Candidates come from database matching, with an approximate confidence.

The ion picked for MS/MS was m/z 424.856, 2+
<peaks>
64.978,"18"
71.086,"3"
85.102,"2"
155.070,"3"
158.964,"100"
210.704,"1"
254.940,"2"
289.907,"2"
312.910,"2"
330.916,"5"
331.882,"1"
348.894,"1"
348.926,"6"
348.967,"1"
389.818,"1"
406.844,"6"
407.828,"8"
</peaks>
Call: no reliable match

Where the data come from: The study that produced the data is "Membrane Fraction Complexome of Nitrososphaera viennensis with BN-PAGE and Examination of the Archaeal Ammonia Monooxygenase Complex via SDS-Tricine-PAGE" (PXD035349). The sample derives from Nitrososphaera viennensis EN76. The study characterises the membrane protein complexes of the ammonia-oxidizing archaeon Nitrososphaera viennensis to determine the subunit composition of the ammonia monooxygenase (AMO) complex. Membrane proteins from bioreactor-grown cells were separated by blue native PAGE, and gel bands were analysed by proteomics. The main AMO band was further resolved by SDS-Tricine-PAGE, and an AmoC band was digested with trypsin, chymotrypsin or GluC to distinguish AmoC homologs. Digested with trypsin. Measured on Q Exactive HF. Fragment m/z values are singly charged equivalents where a charge could be assigned, and as recorded otherwise.